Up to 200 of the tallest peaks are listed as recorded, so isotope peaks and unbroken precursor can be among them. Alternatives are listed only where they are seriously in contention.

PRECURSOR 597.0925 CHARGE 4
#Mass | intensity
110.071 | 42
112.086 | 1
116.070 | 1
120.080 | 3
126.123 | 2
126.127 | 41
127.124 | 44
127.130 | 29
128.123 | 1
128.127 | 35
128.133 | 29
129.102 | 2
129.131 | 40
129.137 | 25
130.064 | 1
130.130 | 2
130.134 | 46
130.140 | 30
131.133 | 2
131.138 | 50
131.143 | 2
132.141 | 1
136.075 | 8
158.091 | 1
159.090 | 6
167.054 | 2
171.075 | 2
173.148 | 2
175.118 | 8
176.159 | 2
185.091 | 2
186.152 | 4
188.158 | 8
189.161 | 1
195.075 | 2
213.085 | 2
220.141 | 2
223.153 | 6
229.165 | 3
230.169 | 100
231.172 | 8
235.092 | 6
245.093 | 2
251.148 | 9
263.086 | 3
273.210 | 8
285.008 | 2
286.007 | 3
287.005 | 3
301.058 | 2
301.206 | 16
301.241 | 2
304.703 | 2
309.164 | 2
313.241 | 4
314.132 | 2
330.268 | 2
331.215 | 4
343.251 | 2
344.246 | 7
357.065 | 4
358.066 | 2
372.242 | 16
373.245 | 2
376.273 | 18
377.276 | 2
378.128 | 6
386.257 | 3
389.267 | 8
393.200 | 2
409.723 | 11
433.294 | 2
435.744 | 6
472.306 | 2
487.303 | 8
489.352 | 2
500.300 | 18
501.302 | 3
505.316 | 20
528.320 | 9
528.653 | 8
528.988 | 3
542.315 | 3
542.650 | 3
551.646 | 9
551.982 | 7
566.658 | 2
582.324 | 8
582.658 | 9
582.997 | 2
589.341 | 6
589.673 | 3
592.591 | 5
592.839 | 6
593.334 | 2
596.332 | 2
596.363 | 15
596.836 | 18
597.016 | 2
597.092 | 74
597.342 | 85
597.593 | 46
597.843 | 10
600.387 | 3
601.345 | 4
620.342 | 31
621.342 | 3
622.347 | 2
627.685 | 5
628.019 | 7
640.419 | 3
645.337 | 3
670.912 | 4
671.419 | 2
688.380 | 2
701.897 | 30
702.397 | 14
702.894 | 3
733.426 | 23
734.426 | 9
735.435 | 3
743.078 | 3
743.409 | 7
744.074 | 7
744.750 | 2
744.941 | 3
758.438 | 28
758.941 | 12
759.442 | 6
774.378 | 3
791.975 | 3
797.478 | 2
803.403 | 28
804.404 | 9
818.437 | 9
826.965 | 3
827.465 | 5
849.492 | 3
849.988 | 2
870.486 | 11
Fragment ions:
376.273 y(1) +K[+229.1629]
505.316 y(2) +E
620.342 y(3) +D
733.426 y(4) +L
870.486 y(5) +H
435.744 y(5)²⁺
670.912 y(7)²⁺ +K[+229.1629]I
791.975 y(9)²⁺ +LE
528.320 y(9)³⁺
849.492 y(10)²⁺ +D
566.658 y(10)³⁺
301.206 b(1) +[+229.1629]-A
372.242 b(2) +A
500.300 b(3) +Q
601.345 b(4) +T
688.380 b(5) +S
803.403 b(6) +D
701.897 b(9)²⁺ +LEK[+229.1629]
758.438 b(10)²⁺ +I
826.965 b(11)²⁺ +H
551.646 b(11)³⁺
589.341 b(12)³⁺ +L
627.685 b(13)³⁺ +D
487.303 y(2)-H2O
273.210 a(1)
344.246 a(2)
472.306 a(3)
592.591 parent-H2O⁴⁺
592.839 parent-NH3⁴⁺
597.092 parent⁴⁺
223.153 IH-CO internal
251.148 IH internal
600.387 LEK[+229.1629] internal
110.071 H immonium
230.169 intact tag
126.123 reporter ion
126.127 reporter ion
127.124 reporter ion
127.130 reporter ion
128.123 reporter ion
128.127 reporter ion
128.133 reporter ion
129.131 reporter ion
129.137 reporter ion
130.130 reporter ion
130.134 reporter ion
130.140 reporter ion
131.133 reporter ion
131.138 reporter ion
131.143 reporter ion
132.141 reporter ion 13C
231.172 intact tag 13C
373.245 b(2) 13C
377.276 y(1) 13C
501.302 b(3) 13C
528.653 y(9)³⁺ 13C
528.988 y(9)³⁺ 13C2
551.982 b(11)³⁺ 13C
589.673 b(12)³⁺ 13C
597.342 parent⁴⁺ 13C
597.593 parent⁴⁺ 13C2
597.843 parent⁴⁺ 13C3
621.342 y(3) 13C
622.347 y(3) 13C2
628.019 b(13)³⁺ 13C
671.419 y(7)²⁺ 13C
702.397 b(9)²⁺ 13C
702.894 b(9)²⁺ 13C2
734.426 y(4) 13C
735.435 y(4) 13C2
758.941 b(10)²⁺ 13C
759.442 b(10)²⁺ 13C2
804.404 b(6) 13C
827.465 b(11)²⁺ 13C
849.988 y(10)²⁺ 13C
Assignment: [+229.1629]-AAQTSDLEK[+229.1629]IHLDEK[+229.1629] (very strong, 99%)
Modifications: a TMT 6/10/11-plex tag on the N-terminus, a TMT 6/10/11-plex tag on K9 and a TMT 6/10/11-plex tag on K15; Intensity explained: 83%; Backbone bonds with an ion: 13 of 14; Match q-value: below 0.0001; Source protein: Transaldolase (Taldo1, Q9EQS0); Position in protein: 278-292; Taxon: Rattus norvegicus; Neutral mass: 2384.341 Da

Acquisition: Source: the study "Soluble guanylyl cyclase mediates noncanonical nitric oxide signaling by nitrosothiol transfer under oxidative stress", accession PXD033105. The study covers Mus musculus and Rattus norvegicus. The study asks how soluble guanylyl cyclase (GC1) alpha subunit transfers nitrosothiols to other proteins (transnitrosation) under oxidative stress, including to oxidized thioredoxin 1 and RhoA. Cysteine S-nitrosation targets were identified by TMT-labelled quantitative proteomics with biotin-switch enrichment of modified peptides. The sample was digested using trypsin. Mass spectrometer used: Q Exactive HF.